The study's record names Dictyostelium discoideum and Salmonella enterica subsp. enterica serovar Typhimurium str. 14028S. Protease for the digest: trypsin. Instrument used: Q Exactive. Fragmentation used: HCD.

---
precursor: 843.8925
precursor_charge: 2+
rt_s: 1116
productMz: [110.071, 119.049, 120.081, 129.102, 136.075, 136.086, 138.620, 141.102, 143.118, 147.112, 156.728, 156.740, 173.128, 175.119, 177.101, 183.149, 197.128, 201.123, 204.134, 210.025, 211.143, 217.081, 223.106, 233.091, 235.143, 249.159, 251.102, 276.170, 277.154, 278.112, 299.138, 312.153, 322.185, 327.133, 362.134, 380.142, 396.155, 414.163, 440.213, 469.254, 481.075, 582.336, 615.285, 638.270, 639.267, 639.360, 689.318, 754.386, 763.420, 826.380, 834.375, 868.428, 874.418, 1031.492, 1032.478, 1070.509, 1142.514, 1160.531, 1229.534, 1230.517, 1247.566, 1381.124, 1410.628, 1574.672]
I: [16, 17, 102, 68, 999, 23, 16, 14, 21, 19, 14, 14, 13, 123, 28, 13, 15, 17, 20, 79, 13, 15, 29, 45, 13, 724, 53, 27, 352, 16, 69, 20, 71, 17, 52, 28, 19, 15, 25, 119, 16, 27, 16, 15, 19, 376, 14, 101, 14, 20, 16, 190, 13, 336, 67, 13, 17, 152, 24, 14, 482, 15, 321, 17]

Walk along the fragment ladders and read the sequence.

Precursor m/z 843.8925, charge 2+, neutral mass 1685.770 Da.

y fragments, read from the C-terminus, starting with one water and one proton (19.018):
y1 175.119: +156.101 = R
y2 322.185: +147.066 = F
y3 469.254: +147.069 = F
y4 582.336: +113.082 = L/I
y5 639.360: +57.024 = G
y6 754.386: +115.026 = D
y7 868.428: +114.042 = N
y8 1031.492: +163.064 = Y
y9 1160.531: +129.039 = E
y10 1247.566: +87.035 = S
y11 1410.628: +163.062 = Y
Last y -> MH+ (whole peptide): 276.15 = a gap (could be L/I + Y, in either order)

b series, N-terminal end first, starting from the mass of a proton (1.007):
b2 277.154: +276.147 = a gap (could be L/I + Y, in either order)
b3 440.213: +163.059 = Y

Together the steps give <gap 276.147>YSEYNDGLFFR, with each open stretch written as its mass. Each L may be isoleucine.

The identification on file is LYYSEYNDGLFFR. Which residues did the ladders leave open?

276.147 Da is LY, whose residues add up to 276.147.
Whole peptide: calculated 1685.773 Da, measured 1685.770.

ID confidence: 99%
Peak labels:
mz,ion
120.081,immonium F
136.075,immonium Y
175.119,y1
217.081,int(SE)
223.106,int(YS-CO)
233.091,int(YS-H2O)
249.159,a2
251.102,int(YS)
277.154,b2
278.112,int(YN)
299.138,int(YY-CO)
322.185,y2
327.133,int(YY)
362.134,int(YSE-H2O)
380.142,int(YSE)
396.155,int(YYS-H2O)
414.163,int(YYS)
440.213,b3
469.254,y3
582.336,y4
615.285,y10-H2O²⁺
639.360,y5
754.386,y6
868.428,y7
1031.492,y8
1142.514,y9-H2O
1160.531,y9
1247.566,y10
1410.628,y11